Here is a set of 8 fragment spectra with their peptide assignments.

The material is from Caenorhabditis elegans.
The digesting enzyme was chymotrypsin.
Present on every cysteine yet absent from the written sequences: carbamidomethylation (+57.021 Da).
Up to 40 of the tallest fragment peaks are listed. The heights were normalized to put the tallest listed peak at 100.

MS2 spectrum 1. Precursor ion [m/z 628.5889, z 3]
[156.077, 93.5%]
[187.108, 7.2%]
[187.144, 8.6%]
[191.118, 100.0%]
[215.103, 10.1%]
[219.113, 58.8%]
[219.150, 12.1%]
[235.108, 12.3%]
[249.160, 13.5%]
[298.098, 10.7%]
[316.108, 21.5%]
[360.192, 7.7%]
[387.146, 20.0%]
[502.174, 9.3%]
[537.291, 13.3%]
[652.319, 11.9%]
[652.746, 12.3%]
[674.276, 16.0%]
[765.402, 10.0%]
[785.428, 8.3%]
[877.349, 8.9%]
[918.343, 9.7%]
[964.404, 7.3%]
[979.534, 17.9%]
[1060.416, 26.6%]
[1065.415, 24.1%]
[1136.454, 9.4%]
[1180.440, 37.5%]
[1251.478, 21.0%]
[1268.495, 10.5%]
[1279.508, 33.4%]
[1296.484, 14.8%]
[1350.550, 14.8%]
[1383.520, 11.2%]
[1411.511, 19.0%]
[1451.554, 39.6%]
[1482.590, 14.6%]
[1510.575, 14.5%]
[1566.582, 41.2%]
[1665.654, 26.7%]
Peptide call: AFVDFEDSRDAEDACH (0.99)
Precursor mass error: +1.1 ppm | Explained intensity: 56% | Cleavages seen: 9 of 15 | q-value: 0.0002 | Precursor neutral mass: 1882.745 Da | Peptide ends: one end was not made by the enzyme
Assignments:
- y1+, 156.077
- y2+, 316.108
- y3+, 387.146
- y4+, 502.174
- y9+, 1060.416
- y11++, 652.746
- y12+, 1451.554
- y13+, 1566.582
- y14+, 1665.654
- b2+, 219.113
- y2-H2O+, 298.098
- a2+, 191.118
- internal-VD-CO, 187.108
- internal-VD, 215.103

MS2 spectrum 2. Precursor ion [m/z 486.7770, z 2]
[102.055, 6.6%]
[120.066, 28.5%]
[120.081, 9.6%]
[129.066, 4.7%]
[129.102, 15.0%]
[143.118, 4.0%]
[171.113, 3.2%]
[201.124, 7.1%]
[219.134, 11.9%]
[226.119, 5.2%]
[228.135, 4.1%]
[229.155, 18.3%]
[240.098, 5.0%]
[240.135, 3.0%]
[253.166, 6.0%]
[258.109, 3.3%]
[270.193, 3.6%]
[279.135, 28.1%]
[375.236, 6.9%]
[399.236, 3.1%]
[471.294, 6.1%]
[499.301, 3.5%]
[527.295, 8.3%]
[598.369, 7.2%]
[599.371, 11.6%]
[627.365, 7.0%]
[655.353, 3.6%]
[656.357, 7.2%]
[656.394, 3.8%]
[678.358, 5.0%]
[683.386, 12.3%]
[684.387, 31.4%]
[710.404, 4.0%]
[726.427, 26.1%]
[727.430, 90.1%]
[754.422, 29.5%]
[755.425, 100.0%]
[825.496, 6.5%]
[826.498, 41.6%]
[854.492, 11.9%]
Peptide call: LREQVGAVT (0.99)
Precursor mass error: -0.6 ppm | Explained intensity: 25% | Cleavages seen: 6 of 8 | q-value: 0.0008 | Precursor neutral mass: 971.539 Da | Peptide ends: one end was not made by the enzyme
Assignments:
- y1+, 120.066
- y2+, 219.134
- b2+, 270.193
- b3+, 399.236
- b4+, 527.295
- b6+, 683.386
- b7+, 754.422
- y1-H2O+, 102.055
- y2-H2O+, 201.124
- b2-NH3+, 253.166
- a4+, 499.301
- a7+, 726.427

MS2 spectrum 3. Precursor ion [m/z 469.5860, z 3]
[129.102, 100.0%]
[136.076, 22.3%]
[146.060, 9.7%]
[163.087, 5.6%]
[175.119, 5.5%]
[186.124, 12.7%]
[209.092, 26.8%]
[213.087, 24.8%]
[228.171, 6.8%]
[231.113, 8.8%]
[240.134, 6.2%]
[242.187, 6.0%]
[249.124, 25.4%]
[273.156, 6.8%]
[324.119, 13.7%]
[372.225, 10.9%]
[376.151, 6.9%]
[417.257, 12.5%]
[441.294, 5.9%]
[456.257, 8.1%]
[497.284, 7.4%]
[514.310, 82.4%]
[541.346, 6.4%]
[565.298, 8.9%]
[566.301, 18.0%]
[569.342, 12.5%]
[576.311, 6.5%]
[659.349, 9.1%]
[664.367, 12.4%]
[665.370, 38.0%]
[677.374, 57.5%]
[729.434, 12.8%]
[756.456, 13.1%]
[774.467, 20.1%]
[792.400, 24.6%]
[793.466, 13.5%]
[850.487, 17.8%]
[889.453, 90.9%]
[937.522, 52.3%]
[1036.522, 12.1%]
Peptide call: LKEFPDYPKNR (0.99)
Precursor mass error: +0.5 ppm | Explained intensity: 39% | Cleavages seen: 8 of 10 | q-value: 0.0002 | Precursor neutral mass: 1405.736 Da | Peptide ends: one end was not made by the enzyme
Assignments:
- y1+, 175.119
- y3+, 417.257
- y4+, 514.310
- y5+, 677.374
- y6+, 792.400
- y7+, 889.453
- y8+, 1036.522
- b2+, 242.187
- y4-NH3+, 497.284
- internal-PDY, 376.151
- immonium Y, 136.076

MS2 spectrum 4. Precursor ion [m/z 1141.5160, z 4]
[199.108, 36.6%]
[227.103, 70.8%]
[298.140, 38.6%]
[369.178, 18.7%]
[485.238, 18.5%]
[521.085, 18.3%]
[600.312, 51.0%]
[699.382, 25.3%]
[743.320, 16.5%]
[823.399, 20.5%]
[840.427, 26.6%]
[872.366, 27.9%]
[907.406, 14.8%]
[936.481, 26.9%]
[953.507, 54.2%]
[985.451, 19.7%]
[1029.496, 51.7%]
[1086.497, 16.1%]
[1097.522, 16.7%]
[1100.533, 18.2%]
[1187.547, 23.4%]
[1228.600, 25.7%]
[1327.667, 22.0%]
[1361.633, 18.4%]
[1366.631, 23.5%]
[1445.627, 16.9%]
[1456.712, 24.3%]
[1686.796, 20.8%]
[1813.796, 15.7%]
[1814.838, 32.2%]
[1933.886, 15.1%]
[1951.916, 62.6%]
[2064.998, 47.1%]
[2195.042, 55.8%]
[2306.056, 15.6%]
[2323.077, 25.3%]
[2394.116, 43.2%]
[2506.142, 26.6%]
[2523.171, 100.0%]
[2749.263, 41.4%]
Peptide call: RQSLDVSQDAQVETEQHIEEAEPEPEAAEETTIEEEHSEL at M+1 (0.99)
Explained intensity: 82% | Cleavages seen: 23 of 39 | Precursor neutral mass: 4562.035 Da (M+1 peak)
Assignments:
- y4+, 485.238
- y6+, 743.320
- y7+, 872.366
- y8+, 985.451
- y9+, 1086.497
- y10+, 1187.547
- y12+, 1445.627
- y16+, 1813.796
- y16++, 907.406
- b5+, 600.312
- b6+, 699.382
- b9+, 1029.496
- b10+, 1100.533
- b11+, 1228.600
- b12+, 1327.667
- b13+, 1456.712
- b15+, 1686.796
- b16+, 1814.838
- b17+, 1951.916
- b18+, 2064.998
- b19++, 1097.522
- b20+, 2323.077
- b21+, 2394.116
- b22+, 2523.171
- b24+, 2749.263
- b17-H2O+, 1933.886
- b20-NH3+, 2306.056
- b22-NH3+, 2506.142
- b24-NH3++, 1366.631
- internal-EP-CO, 199.108
- internal-EP, 227.103
- internal-AEP, 298.140
- internal-PEAA, 369.178

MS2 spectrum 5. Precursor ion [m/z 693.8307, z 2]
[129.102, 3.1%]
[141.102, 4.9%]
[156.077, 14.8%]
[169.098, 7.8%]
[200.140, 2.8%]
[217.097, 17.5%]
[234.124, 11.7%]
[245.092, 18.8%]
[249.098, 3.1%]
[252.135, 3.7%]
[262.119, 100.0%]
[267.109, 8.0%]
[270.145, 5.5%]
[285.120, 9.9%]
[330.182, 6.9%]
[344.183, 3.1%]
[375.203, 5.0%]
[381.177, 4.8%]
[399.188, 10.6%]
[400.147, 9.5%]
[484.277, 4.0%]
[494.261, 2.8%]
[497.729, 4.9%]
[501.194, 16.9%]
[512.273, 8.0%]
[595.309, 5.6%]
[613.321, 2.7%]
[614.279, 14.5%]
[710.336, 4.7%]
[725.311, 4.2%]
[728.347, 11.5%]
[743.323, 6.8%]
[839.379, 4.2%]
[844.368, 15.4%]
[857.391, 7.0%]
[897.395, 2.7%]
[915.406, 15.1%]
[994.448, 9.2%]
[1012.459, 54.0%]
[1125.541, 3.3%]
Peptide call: FNLPATELTDEH (0.99)
Precursor mass error: +0.4 ppm | Explained intensity: 83% | Cleavages seen: 10 of 11 | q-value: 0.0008 | Precursor neutral mass: 1385.647 Da | Peptide ends: one end was not made by the enzyme
Assignments:
- y1+, 156.077
- y2+, 285.120
- y3+, 400.147
- y4+, 501.194
- y5+, 614.279
- y6+, 743.323
- y7+, 844.368
- y8+, 915.406
- y9+, 1012.459
- y10+, 1125.541
- b2+, 262.119
- b3+, 375.203
- y2-H2O+, 267.109
- y6-H2O+, 725.311
- y8-H2O+, 897.395
- y9-H2O+, 994.448
- y9-H2O++, 497.729
- b2-NH3+, 245.092
- a2+, 234.124
- internal-PA-CO, 141.102
- internal-PA, 169.098
- internal-PAT-H2O, 252.135
- internal-PAT, 270.145
- internal-TEL, 344.183
- internal-PATE, 399.188
- internal-PATEL, 512.273
- internal-PATELT, 613.321

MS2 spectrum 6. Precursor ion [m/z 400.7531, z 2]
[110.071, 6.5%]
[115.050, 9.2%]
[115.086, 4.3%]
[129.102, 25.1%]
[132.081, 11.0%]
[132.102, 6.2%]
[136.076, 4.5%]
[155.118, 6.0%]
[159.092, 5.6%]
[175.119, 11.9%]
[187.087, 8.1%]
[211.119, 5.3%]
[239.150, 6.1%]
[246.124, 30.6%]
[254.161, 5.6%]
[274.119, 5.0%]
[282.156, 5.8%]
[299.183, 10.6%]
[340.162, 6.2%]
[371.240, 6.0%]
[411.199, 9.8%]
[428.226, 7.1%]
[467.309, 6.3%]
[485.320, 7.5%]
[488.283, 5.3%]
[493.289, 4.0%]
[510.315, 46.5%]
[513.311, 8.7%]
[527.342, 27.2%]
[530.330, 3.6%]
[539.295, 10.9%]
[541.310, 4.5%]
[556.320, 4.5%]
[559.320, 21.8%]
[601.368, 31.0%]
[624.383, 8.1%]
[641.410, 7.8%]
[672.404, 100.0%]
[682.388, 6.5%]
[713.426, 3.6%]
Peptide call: KAARELL (0.98)
Precursor mass error: +0.1 ppm | Explained intensity: 34% | Cleavages seen: 5 of 6 | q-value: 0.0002 | Precursor neutral mass: 799.492 Da | Peptide ends: one end was not made by the enzyme
Assignments:
- y1+, 132.102
- y4+, 530.330
- y5+, 601.368
- y6+, 672.404
- b5+, 556.320
- b5-NH3+, 539.295
- internal-AAR, 299.183
- internal-AARE, 428.226

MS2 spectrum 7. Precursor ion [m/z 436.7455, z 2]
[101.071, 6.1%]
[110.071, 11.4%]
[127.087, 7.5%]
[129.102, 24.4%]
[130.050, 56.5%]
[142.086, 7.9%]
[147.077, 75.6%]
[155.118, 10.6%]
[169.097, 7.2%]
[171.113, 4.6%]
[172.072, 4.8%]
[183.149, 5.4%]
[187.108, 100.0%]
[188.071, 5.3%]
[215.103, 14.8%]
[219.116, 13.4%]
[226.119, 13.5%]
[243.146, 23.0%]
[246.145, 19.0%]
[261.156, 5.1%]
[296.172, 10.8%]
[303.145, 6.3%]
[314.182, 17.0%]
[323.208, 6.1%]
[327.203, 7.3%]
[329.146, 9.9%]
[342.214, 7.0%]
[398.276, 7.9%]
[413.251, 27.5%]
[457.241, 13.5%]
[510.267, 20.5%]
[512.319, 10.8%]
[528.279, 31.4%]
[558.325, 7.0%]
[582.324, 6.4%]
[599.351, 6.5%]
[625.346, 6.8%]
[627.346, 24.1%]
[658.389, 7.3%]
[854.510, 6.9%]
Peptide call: DVNKAVVQ (0.99)
Precursor mass error: +0.1 ppm | Explained intensity: 73% | Cleavages seen: 6 of 7 | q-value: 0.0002 | Precursor neutral mass: 871.476 Da | Peptide ends: one end was not made by the enzyme
Assignments:
- y1+, 147.077
- y2+, 246.145
- y6+, 658.389
- b2+, 215.103
- b3+, 329.146
- b4+, 457.241
- b5+, 528.279
- b6+, 627.346
- y1-NH3+, 130.050
- y3-H2O+, 327.203
- b5-H2O+, 510.267
- a2+, 187.108
- a6+, 599.351
- internal-AV, 171.113
- internal-NK, 243.146
- internal-NKA, 314.182
- internal-VNK, 342.214
- internal-KAVV, 398.276
- internal-VNKA, 413.251
- immonium Q, 101.071

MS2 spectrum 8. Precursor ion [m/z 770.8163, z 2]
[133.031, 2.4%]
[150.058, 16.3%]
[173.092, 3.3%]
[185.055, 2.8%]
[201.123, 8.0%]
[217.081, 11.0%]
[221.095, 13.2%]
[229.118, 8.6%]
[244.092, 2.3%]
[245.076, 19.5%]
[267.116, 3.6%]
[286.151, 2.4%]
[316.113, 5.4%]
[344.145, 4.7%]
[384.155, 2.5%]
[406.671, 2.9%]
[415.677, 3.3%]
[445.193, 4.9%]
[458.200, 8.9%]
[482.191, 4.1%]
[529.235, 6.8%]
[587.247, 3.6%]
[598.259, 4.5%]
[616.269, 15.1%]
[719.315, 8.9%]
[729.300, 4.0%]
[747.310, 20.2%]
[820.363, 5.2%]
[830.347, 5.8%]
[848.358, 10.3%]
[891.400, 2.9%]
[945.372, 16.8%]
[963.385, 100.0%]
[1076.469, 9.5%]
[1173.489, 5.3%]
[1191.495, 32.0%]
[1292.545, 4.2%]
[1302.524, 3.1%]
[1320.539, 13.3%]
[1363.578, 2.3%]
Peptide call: ERGDASMTDIDEAM (0.99)
Precursor mass error: -0.0 ppm | Explained intensity: 94% | Cleavages seen: 11 of 13 | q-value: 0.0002 | Precursor neutral mass: 1539.618 Da | Peptide ends: one end was not made by the enzyme
Assignments:
- y1+, 150.058
- y2+, 221.095
- b2+, 286.151
- b4+, 458.200
- b5+, 529.235
- b6+, 616.269
- b7+, 747.310
- b8+, 848.358
- b9+, 963.385
- b9++, 482.191
- b10+, 1076.469
- b11+, 1191.495
- b12+, 1320.539
- b6-H2O+, 598.259
- b7-H2O+, 729.300
- b8-H2O+, 830.347
- b8-H2O++, 415.677
- b9-H2O+, 945.372
- b11-H2O+, 1173.489
- b11-H2O++, 587.247
- b12-H2O+, 1302.524
- a7+, 719.315
- a8+, 820.363
- a12+, 1292.545
- internal-DI-CO, 201.123
- internal-TD, 217.081
- internal-DI, 229.118
- internal-GDA, 244.092
- internal-DE, 245.076
- internal-DEA, 316.113
- internal-DID, 344.145
- internal-TDID, 445.193